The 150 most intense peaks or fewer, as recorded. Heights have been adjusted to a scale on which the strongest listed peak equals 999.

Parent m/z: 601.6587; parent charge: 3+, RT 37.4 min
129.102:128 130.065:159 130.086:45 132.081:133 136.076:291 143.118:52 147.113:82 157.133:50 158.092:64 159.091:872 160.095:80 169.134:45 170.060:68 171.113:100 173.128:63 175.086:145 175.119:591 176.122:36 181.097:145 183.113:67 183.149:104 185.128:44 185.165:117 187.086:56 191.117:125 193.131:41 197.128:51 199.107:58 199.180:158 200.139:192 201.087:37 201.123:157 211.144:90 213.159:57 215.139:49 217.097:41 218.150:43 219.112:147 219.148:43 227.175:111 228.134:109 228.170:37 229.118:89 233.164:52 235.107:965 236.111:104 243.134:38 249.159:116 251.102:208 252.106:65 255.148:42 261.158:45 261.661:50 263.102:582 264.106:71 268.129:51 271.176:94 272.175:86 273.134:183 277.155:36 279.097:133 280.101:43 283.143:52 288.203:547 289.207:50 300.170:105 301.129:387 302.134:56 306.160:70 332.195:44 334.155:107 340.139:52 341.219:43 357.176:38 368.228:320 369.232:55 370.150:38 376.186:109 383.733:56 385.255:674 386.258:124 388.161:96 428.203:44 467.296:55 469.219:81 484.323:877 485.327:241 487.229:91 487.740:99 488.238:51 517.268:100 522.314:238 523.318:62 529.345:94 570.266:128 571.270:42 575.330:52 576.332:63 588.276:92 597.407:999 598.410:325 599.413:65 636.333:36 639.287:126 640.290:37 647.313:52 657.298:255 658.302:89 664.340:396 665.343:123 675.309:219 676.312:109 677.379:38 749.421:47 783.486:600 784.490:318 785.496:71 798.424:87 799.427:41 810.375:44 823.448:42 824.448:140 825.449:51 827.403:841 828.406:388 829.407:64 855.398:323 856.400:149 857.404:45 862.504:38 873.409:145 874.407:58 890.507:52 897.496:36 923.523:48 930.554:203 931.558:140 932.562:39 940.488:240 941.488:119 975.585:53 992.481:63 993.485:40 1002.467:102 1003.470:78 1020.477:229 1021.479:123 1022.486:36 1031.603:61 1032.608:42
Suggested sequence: HYSVTSPTFWLVPLR
Confidence in the match: 0.99
Modifications: none
Theoretical neutral mass: 1801.9515 Da
Error: +1.5 ppm
Explained intensity: 61%
Backbone bonds with an ion: 13 of 14
Species: Acetivibrio thermocellus
Order not shown by the fragments: H1-Y2
Ion assignments: 597.407: y5 | 484.323: y4 | 159.091: imm W | 385.255: y3 | 783.486: y6 | 175.119: y1 | 288.203: y2 | 301.129: b2 | 598.410: y5 isotope | 855.398: b8-H2O | 368.228: y3-NH3 | 784.490: y6 isotope | 136.076: imm Y | 657.298: b6-H2O | 485.327: y4 isotope | 1020.477: b9 | 675.309: b6 | 251.102: int(YS) | 930.554: y7 | 273.134: a2 | 201.123: int(VT) | 856.400: b8-H2O isotope | 873.409: b8 | 181.097: int(PT-H2O) | 931.558: y7 isotope | 824.448: y14-H2O^2+ | 570.266: b5-H2O | 386.258: y3 isotope | 1021.479: b9 isotope | 185.165: int(LV-CO) | 676.312: b6 isotope | 334.155: int(FW) | 300.170: int(WL) | 183.149: int(PL-CO) | 1002.467: b9-H2O | 171.113: int(PT-CO) | 388.161: b3 | 271.176: y2-NH3 | 588.276: b5 | 487.229: b4 | 211.144: int(PL) | 658.302: b6-H2O isotope | 272.175: int(WL-CO) | 469.219: b4-H2O | 160.095: imm W isotope | 1003.470: b9-H2O isotope | 785.496: y6 2nd isotope | 306.160: int(FW-CO) | 183.113: int(VT-H2O) | 599.413: y5 2nd isotope | 252.106: int(YS) isotope | 158.092: y1-NH3 | 173.128: int(VT-CO) | 992.481: a9 | 1031.603: y8 | 199.107: int(PT) | 874.407: b8 isotope | 213.159: int(LV) | 302.134: b2 isotope | 383.733: y6-NH3^2+ | 369.232: y3-NH3 isotope | 467.296: y4-NH3 | 647.313: a6 | 197.128: int(VP) | 488.238: b4 isotope | 289.207: y2 isotope | 169.134: int(VP-CO) | 857.404: b8-H2O 2nd isotope | 428.203: b8-H2O^2+ | 571.270: b5-H2O isotope | 1032.608: y8 isotope | 193.131: y3^2+ | 993.485: a9 isotope | 932.562: y7 2nd isotope | 370.150: b3-H2O | 176.122: y1 isotope | 1022.486: b9 2nd isotope

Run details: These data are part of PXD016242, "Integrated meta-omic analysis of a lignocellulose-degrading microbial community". Experimental condition: organism: SEM1b microbial consortium (Ruminiclostridium thermocellum, Coprothermobacter proteolyticus, Methanothermobacter thermautotrophicus and others); material: cells from culture; medium: spruce cellulose medium; time: 18 h. Proteolysis was carried out with trypsin. Spectra were acquired by HCD fragmentation; the instrument was Q Exactive.